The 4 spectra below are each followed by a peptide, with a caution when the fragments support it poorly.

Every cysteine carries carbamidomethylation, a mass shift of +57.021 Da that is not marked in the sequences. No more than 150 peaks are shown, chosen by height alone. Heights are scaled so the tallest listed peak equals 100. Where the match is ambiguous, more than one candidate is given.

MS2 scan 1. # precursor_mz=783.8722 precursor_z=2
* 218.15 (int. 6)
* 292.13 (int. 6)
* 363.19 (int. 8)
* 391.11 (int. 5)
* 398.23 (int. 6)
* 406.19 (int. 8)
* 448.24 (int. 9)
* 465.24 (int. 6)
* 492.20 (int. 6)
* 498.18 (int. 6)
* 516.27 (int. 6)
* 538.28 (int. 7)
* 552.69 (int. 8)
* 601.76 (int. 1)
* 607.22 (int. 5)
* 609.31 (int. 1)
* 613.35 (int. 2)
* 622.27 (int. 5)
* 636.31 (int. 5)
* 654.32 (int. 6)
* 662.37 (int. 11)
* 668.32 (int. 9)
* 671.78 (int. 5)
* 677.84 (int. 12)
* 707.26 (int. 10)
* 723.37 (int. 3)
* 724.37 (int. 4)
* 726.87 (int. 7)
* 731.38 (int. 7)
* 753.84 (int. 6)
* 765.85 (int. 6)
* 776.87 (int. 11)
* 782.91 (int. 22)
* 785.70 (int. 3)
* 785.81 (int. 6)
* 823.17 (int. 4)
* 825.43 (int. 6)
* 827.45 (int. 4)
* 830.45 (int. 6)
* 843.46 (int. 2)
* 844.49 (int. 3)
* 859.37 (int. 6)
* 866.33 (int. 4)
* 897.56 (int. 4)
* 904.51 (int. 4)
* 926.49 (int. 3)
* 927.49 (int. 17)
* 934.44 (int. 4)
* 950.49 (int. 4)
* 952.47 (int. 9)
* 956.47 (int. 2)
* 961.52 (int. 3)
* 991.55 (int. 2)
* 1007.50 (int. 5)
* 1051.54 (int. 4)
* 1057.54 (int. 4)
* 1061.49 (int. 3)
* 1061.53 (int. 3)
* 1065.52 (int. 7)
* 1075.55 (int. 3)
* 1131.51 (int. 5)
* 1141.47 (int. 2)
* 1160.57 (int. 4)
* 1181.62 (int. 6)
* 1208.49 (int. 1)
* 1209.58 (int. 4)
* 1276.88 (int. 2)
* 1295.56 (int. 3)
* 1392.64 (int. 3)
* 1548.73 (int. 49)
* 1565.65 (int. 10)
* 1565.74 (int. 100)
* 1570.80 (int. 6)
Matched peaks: 218.15 [y2 +AK], 448.24 [y4 +TE], 662.37 [y5 +K(+86.04)], 825.43 [y6 +Y], 926.49 [y7 +T], 1160.57 [y9 +SF], 292.13 [b2 +QY], 601.76 [b9-H2O++]
Rank 1: QYDSFTYK(+86.04)TEAK [low]

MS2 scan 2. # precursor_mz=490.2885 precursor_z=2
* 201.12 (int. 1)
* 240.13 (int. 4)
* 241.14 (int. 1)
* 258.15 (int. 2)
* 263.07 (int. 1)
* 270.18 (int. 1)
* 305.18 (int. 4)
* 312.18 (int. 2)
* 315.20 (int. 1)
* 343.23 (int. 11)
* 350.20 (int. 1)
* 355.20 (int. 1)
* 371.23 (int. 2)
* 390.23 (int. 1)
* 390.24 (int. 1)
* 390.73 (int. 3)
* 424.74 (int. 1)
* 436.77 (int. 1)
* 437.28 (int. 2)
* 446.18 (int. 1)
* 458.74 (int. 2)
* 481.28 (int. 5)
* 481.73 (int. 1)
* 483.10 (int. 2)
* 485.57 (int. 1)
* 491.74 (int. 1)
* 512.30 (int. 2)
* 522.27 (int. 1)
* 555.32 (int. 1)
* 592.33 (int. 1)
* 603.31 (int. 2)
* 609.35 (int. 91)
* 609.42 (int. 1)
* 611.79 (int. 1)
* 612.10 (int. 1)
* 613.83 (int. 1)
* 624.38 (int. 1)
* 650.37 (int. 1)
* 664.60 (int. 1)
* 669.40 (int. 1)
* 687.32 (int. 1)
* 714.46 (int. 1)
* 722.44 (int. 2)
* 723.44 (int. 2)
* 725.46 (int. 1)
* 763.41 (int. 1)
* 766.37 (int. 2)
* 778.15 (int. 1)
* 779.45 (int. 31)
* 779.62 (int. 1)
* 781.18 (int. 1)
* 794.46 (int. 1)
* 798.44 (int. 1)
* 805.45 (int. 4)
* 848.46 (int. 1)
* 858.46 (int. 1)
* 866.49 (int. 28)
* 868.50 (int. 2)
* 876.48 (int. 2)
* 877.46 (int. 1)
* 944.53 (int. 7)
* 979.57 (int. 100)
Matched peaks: 312.18 [y2 +HR], 512.30 [y3 +K(+72.02)], 609.35 [y4 +P], 305.18 [y4++], 722.44 [y5 +L], 779.45 [y6 +G], 390.23 [y6++], 866.49 [y7 +S], 258.15 [b3 +LSG], 371.23 [b4 +L], 805.45 [b7 +PK(+72.02)H], 592.33 [y4-NH3], 848.46 [y7-H2O], 424.74 [y7-H2O++], 240.13 [b3-H2O], 343.23 [a4], 481.28 [precursor-H2O++], 979.57 [precursor], 355.20 [internal SGLP]
Rank 1: LSGLPK(+72.02)HR [moderate]

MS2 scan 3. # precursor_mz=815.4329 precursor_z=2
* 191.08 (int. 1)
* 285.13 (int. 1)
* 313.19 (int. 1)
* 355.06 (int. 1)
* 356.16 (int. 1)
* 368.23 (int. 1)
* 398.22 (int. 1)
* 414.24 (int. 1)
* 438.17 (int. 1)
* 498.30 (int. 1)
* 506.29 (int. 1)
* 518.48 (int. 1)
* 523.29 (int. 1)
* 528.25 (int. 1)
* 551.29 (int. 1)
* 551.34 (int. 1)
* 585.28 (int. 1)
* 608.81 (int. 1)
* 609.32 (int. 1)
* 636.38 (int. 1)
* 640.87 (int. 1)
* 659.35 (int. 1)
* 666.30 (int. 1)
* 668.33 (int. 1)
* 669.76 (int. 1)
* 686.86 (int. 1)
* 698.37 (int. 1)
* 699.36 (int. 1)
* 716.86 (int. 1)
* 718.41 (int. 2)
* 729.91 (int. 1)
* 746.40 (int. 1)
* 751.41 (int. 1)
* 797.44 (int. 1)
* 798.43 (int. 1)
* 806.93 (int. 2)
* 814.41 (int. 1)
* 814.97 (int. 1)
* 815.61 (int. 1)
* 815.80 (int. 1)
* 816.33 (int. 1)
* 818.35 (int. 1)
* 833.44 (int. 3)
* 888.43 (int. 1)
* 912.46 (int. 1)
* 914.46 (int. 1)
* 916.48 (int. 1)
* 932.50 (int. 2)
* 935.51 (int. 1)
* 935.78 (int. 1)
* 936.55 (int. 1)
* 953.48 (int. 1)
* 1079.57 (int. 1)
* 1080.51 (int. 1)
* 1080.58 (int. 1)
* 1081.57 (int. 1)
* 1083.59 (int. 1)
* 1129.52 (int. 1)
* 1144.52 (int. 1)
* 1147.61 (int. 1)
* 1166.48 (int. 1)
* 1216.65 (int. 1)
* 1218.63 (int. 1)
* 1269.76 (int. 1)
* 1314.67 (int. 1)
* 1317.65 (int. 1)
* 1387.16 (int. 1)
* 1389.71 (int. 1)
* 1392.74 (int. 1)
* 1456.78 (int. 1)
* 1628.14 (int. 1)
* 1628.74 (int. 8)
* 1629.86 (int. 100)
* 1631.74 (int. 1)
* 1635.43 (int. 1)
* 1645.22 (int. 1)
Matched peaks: 718.41 [y5], 833.44 [y6 +D], 932.50 [y7 +V], 1079.57 [y8 +F], 1216.65 [y9 +H], 608.81 [y9++], 1317.65 [y10 +T], 659.35 [y10++], 751.41 [y12++ +IA], 313.19 [b4], 414.24 [b5 +T], 551.29 [b6 +H], 698.37 [b7 +F], 797.44 [b8 +V], 912.46 [b9 +D], 523.29 [a6], 806.93 [precursor-NH3++], 1629.86 [precursor]
Rank 1: AGIATHFVDSEK(+86.04)LR [very low]

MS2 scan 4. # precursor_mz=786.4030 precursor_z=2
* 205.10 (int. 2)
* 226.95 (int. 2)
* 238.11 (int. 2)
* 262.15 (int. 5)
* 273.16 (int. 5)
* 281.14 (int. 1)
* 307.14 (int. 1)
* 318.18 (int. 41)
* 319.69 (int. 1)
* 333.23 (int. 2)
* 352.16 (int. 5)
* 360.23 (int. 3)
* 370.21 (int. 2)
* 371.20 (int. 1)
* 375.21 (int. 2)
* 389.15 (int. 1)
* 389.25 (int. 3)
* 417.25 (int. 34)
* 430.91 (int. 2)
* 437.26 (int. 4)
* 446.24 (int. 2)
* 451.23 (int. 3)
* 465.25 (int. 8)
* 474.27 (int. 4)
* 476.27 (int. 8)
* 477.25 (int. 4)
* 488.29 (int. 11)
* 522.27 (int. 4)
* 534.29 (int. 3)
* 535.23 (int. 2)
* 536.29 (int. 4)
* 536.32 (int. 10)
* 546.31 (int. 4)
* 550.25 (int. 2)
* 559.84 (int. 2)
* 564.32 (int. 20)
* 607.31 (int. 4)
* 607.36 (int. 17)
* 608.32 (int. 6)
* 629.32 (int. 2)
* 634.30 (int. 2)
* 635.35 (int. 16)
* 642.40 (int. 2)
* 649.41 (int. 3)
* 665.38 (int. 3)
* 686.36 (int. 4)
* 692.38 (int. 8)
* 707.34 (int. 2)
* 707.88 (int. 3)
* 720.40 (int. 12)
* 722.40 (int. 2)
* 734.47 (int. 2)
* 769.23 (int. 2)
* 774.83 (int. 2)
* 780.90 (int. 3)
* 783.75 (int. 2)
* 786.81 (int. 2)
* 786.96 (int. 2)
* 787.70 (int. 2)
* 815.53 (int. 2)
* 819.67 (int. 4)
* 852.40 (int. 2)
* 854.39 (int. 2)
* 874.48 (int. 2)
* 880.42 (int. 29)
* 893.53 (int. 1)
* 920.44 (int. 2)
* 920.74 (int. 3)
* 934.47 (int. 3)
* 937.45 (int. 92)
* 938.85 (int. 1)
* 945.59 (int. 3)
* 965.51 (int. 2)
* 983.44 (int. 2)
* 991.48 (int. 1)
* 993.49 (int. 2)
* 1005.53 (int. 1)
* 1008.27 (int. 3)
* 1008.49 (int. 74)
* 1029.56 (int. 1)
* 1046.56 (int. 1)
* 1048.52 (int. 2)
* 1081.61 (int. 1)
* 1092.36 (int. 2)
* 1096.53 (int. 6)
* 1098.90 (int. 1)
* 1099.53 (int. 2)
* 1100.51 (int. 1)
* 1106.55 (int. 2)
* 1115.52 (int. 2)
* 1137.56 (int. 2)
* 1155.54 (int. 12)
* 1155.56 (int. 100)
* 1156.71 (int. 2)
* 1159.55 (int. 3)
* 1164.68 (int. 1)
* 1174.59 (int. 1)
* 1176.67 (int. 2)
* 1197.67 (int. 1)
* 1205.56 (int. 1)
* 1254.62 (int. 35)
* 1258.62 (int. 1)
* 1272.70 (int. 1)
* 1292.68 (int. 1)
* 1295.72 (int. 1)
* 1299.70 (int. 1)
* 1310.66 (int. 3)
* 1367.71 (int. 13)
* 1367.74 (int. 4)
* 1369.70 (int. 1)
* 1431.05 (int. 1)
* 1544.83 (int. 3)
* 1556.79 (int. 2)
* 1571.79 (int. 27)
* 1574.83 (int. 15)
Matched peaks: 476.27 [y3 +K(+86.04)DK], 607.31 [y4 +M], 720.40 [y5 +L], 880.42 [y6 +C], 937.45 [y7 +G], 1008.49 [y8 +A], 1155.56 [y9 +F], 1254.62 [y10 +V], 1367.71 [y11 +L], 205.10 [b2 +GF], 318.18 [b3 +L], 417.25 [b4 +V], 564.32 [b5 +F], 635.35 [b6 +A], 692.38 [b7 +G], 1096.53 [b10 +CLM], 1310.66 [b11 +K(+86.04)], 546.31 [b5-H2O], 389.25 [a4], 536.32 [a5], 607.36 [a6], 1571.79 [precursor], 360.23 [internal FLV]
Rank 1: GFLVFAGCLMK(+86.04)DK [high]
Modified residues: hydroxyisobutyrylation on K11; Precursor mass error: +1.7 ppm

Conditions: The sample was sourced from Mus musculus. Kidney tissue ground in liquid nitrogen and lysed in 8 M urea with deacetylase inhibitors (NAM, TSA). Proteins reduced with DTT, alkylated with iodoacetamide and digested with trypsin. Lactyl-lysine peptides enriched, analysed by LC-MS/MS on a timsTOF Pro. Digestion enzyme: trypsin. Measured on timsTOF Pro. Fragment m/z values are singly charged equivalents where a charge could be assigned, and as recorded otherwise.